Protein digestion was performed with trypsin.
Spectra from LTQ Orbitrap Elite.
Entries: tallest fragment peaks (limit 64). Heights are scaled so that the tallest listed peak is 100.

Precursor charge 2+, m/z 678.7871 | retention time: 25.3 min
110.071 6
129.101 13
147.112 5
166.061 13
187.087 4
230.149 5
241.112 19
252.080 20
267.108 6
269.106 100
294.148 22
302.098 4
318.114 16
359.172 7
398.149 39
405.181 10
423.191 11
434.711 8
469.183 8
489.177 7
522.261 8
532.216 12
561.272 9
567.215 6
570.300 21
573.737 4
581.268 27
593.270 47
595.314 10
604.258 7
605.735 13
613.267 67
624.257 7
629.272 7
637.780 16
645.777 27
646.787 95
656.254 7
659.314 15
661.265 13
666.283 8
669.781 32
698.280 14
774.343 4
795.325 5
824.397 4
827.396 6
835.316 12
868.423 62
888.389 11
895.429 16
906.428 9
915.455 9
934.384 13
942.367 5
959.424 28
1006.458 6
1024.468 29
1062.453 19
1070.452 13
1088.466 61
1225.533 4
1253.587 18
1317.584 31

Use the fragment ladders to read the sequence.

Precursor record: m/z 678.7871 | charge 2+ | neutral mass 1355.560 Da.

y ladder from the C-terminus, baseline water + proton = 19.018:
y1 147.112: +128.094 = K
y2 294.148: +147.036 = M(+15.99)
y3 423.191: +129.043 = E
y4 522.261: +99.070 = V
y5 659.314: +137.053 = H
y6 774.343: +115.029 = D
y7 888.389: +114.046 = N
y8 959.424: +71.035 = A
y9 1088.466: +129.042 = E
y10 1225.533: +137.067 = H
Spacing between the final y ion and MH+: 131.03 = M

b series | from N-terminus | start H+ (1.007):
b2 269.106: +268.099 = a gap, perhaps H + M
b3 398.149: +129.043 = E
b4 469.183: +71.034 = A
b 835.316: +366.133 = an open gap
b 934.384: +99.068 = V
End of the b ladder to MH+ - H2O: 404.17 = an open gap

The peptide in the match is MHEANDHVEM[Oxidation]K, at 1355.560 Da by calculation.

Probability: 99%
Labelled peaks: y1 (147.112); y2 (294.148); y3 (423.191); y4 (522.261); y5 (659.314); y6 (774.343); y7 (888.389); y8 (959.424); y9 (1088.466); y10 (1225.533); y10++ (613.267); b2 (269.106); b3 (398.149); b4 (469.183); b7 (835.316); b8 (934.384); b9++ (532.216); b10++ (605.735); y1-H2O (129.101); y2-CH4SO (230.149); y3-H2O (405.181); y8-CH4SO (895.429); y9-CH4SO (1024.468); y9-H2O (1070.452); y10-CH4SO++ (581.268); y10-H2O++ (604.258); a2 (241.112); precursor-CH4SO++ (646.787); precursor-H2O++ (669.781); HE internal (267.108); Imm-H (110.071)